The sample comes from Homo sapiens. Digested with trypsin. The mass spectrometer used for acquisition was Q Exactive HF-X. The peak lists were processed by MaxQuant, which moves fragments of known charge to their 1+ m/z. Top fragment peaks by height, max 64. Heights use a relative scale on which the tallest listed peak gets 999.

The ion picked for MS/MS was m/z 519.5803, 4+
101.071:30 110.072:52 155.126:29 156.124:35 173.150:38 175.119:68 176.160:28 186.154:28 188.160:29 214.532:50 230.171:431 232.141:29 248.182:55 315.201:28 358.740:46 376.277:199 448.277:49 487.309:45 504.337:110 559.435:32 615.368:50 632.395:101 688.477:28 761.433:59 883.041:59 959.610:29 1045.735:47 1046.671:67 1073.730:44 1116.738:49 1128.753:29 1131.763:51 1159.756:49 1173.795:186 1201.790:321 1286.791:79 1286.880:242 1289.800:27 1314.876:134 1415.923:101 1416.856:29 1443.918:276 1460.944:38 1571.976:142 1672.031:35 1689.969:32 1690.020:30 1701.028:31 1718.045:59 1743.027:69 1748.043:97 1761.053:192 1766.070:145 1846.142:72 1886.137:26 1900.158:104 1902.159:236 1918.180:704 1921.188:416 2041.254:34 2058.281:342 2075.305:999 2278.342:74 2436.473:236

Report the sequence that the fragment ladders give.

A neutral mass of 2074.292 Da follows from the precursor at m/z 519.5803 with charge 4+.

y ladder (C-terminus first), start = water + proton (19.018):
y1 376.277: +357.259 = K(+229.16)
y2 504.337: +128.060 = Q
y3 632.395: +128.058 = Q
y4 761.433: +129.038 = E
Subtract the last y ion from the whole peptide (MH+): 1313.87 = an open gap

From the N-terminus, the b series, with one proton (1.007) as its origin:
b 1073.730: +1072.723 = an open gap
b 1201.790: +128.060 = Q
b 1314.876: +113.086 = L/I
b 1443.918: +129.042 = E
b 1571.976: +128.058 = Q
Last b ion to whole peptide (MH+, less water): 485.31 = a gap that fits K(+229.16) + Q (order open)

These singly charged ions give only part of the sequence: (1072.723 Da)QLEQQK(+229.16). Mass does not tell L from I, so L stands for either.

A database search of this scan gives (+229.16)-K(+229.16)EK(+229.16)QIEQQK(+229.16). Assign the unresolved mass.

1072.723: (+229.16)-K(+229.16)EK(+229.16), 1072.721 by calculation
Calculated mass 2074.292 Da; observed 2074.292 Da.

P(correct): 99%
Peak annotations:
| m/z | ion |
|---|---|
| 2075.305 | precursor |
| 230.171 | intact tag |
| 1201.790 | b4 |
| 1443.918 | b6 |
| 1286.880 | a5 |
| 376.277 | y1 |
| 1173.795 | a4 |
| 1571.976 | b7 |
| 1314.876 | b5 |
| 504.337 | y2 |
| 632.395 | y3 |
| 1415.923 | a6 |
| 761.433 | y4 |
| 615.368 | y3-NH3 |
| 1045.735 | a3 |
| 358.740 | b2++ |
| 487.309 | y2-NH3 |
| 1073.730 | b3 |
| 559.435 | a1 |
| 101.071 | immonium Q |
| 688.477 | a2 |